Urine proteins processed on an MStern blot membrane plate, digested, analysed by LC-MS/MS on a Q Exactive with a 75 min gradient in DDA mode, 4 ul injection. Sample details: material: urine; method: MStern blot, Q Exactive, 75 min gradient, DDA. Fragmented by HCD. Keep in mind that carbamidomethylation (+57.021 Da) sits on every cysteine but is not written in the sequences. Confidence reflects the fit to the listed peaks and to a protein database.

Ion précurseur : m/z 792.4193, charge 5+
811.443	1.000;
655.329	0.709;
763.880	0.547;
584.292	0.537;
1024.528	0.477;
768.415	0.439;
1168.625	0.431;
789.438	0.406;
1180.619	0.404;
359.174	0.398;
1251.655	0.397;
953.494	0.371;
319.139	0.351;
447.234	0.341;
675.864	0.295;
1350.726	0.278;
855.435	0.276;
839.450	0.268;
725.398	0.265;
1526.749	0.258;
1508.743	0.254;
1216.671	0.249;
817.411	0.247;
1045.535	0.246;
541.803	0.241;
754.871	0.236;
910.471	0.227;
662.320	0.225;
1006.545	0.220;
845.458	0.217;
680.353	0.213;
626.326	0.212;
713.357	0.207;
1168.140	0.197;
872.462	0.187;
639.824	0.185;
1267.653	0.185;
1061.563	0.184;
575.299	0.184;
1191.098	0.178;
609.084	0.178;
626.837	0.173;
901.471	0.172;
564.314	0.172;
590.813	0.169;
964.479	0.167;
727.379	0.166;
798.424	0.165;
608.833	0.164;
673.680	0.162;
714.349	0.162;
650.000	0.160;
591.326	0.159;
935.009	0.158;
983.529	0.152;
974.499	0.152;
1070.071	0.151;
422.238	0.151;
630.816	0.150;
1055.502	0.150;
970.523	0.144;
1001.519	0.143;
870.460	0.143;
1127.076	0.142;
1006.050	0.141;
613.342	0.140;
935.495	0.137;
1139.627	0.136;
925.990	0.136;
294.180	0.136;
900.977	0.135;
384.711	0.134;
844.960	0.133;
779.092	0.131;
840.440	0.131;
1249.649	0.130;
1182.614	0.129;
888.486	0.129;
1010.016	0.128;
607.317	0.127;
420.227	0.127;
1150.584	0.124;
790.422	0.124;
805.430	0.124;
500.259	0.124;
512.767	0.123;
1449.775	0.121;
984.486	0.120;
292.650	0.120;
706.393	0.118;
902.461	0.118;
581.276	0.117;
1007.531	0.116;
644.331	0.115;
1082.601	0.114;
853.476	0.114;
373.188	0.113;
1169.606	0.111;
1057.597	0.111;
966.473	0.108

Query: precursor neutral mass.
3957.060 Da = 5 × (m/z − 1.00728).

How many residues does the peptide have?
The peptide is 36 residues long.

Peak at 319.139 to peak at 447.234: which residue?
The two peaks differ by 128.095; this matches lysine (K), residue mass 128.095.

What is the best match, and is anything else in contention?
{"VCVLAHHFGKEFTPPVQAAYQKVVAGVANALAHKYH": 0.99}

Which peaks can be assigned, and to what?
811.443 [y23^3] | 655.329 [y5] | 763.880 [b13^2] | 584.292 [y4] | 1024.528 [y9] | 768.415 [y6] | 1180.619 [y11] | 359.174 [b3] | 1251.655 [y12] | 953.494 [y8] | 319.139 [y2] | 447.234 [y3] | 675.864 [y13^2] | 1350.726 [y13] | 839.450 [y7] | 725.398 [y14^2] | 1526.749 [b13] | 1508.743 [b13-H2O] | 1216.671 [y23^2] | 817.411 [b7] | 1045.535 [b19^2] | 754.871 [b13-H2O^2] | 910.471 [b16^2] | 1006.545 [y19^2 M+1] | 845.458 [y16-NH3^2 M+1] | 680.353 [b6] | 626.326 [y12^2] | 713.357 [b12^2] | 1168.140 [y22^2] | 639.824 [b11^2] | 1061.563 [y20-NH3^2] | 575.299 [b10^2] | 1191.098 [b21^2] | 901.471 [b16-H2O^2] | 564.314 [int PPVQAA] | 590.813 [y11^2] | 964.479 [b8] | 673.680 [b18^3] | 650.000 [b17^3] | 935.009 [y17^2] | 974.499 [b17^2] | 1070.071 [y20^2] | 422.238 [int PPVQ] | 630.816 [b11-H2O^2] | 970.523 [y18^2] | 1127.076 [b20^2] | 1006.050 [y19^2] | 294.180 [int PPV] | 384.711 [y6^2] | 844.960 [y16-NH3^2] | 779.092 [y22^3] | 1010.016 [b18^2] | 607.317 [b16^3] | 420.227 [y7^2] | 500.259 [int AHKY] | 512.767 [y9^2] | 292.650 [y4^2] | 853.476 [y16^2] | 373.188 [int CVL]

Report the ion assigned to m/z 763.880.
It is b13^2 at m/z 763.880: the first 13 residues (VCVLAHHFGKEFT), charge 2+.

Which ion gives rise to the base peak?
The ion y23^3 gives the peak at m/z 811.443; it corresponds to the last 23 residues (PPVQAAYQKVVAGVANALAHKYH), charge 3+.

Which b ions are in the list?
b3, b6, b7, b8, b10, b11, b12, b13, b16, b17, b18, b19, b20 and b21.

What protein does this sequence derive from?
Hemoglobin subunit beta (HBB, P68871), residues 112 to 147.